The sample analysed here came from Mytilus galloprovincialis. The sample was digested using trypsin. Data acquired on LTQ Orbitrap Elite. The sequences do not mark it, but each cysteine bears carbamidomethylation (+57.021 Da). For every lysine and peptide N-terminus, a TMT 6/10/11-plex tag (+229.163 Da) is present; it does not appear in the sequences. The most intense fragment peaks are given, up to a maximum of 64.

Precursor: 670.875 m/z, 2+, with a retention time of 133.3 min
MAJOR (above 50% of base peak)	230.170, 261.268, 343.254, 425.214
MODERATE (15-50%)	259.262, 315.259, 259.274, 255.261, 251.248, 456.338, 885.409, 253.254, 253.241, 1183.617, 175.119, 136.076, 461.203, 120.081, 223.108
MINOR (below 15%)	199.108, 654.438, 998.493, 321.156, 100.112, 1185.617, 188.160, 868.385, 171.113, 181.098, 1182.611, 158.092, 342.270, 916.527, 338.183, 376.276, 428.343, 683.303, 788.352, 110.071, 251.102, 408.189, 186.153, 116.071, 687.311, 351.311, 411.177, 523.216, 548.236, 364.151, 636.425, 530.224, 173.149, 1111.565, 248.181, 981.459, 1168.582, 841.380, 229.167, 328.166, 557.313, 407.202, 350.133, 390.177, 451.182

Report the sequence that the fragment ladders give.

Precursor neutral mass is 1339.735 Da (m/z 670.875, charge state 2+).

We read the y series from the C-terminus, starting from water plus a proton (19.018):
y1 175.119: +156.101 = R
y2 338.183: +163.064 = Y
y3 425.214: +87.031 = S
y5 687.311: +262.097 = perhaps D + F, or M + M (order unknown)
y6 788.352: +101.041 = T
y7 885.409: +97.057 = P
y8 998.493: +113.084 = L/I
Last y ion to MH+: 342.25 = L/I with the terminal +229.16

b series from the N-terminal end, starting value H+ (1.007):
b1 343.254: +342.247 = L/I with the terminal +229.16
b2 456.338: +113.084 = L/I
b4 654.438: +198.100 = perhaps P + T (order unknown)
b6 916.527: +262.089 = perhaps D + F, or M + M (order unknown)
Remaining mass between the last b ion and MH+ - H2O: 406.21 = residues left unassigned

That gives LLPT{262.089}SYR; these steps do not settle the rest. Each L may be isoleucine.

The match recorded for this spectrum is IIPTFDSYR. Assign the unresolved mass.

Gap 262.089 -> FD (262.095)
Total: 1339.734 Da calculated, 1339.735 Da from the precursor.

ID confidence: 99%
Fragment annotation:
tag ion 230.17
b1 343.25
y3 425.21
a1 315.26
b2 456.34
y7 885.41
y1 175.12
imm Y 136.08
internal-PTFD 461.20
imm F 120.08
b4 654.44
y8 998.49
y2-NH3 321.16
y7-NH3 868.39
y1-NH3 158.09
b6 916.53
y2 338.18
a2 428.34
y6 788.35
y3-NH3 408.19
y5 687.31
y4-NH3 523.22
internal-PTFDS 548.24
internal-TFD 364.15
b4-H2O 636.43
y8-NH3 981.46
y3-H2O 407.20
internal-FDS 350.13
internal-TFDS 451.18